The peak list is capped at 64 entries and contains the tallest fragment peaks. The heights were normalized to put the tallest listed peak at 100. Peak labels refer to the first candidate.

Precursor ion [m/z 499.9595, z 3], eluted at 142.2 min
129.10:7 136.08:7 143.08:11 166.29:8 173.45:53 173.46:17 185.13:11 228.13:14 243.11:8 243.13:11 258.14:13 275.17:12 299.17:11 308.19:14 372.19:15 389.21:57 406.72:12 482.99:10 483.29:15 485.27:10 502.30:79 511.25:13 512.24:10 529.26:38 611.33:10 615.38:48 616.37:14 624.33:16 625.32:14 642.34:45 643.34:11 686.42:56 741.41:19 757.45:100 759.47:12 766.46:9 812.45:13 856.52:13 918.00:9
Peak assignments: 275.17 is y(2) +QK; 389.21 is y(3) +N; 502.30 is y(4) +I; 615.38 is y(5) +L; 308.19 is y(5)^2+; 686.42 is y(6) +A; 757.45 is y(7) +A; 856.52 is y(8) +V; 228.13 is b(2) +IN; 299.17 is b(3) +A; 529.26 is b(5) +TE; 642.34 is b(6) +L; 741.41 is b(7) +V; 812.45 is b(8) +A; 129.10 is y(1)-18; 258.14 is y(2)-17; 372.19 is y(3)-17; 485.27 is y(4)-17; 511.25 is b(5)-18; 512.24 is b(5)-17; 624.33 is b(6)-18; 143.08 is int(AA); 185.13 is int(AL); 243.11 is int(NQ); 243.13 is int(EL)
Potential peptides:
1) INATELVAALINQK | 0.50
2) INATELVAAIINQK | 0.50
Neutral mass: 1496.857 Da

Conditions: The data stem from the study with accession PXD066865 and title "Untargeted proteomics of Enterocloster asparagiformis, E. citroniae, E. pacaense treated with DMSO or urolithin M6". Conditions of this sample: material: cell lysate; treatment: vehicle (DMSO); time: 4 h. Proteolysis was carried out with trypsin. MS used: Orbitrap Fusion.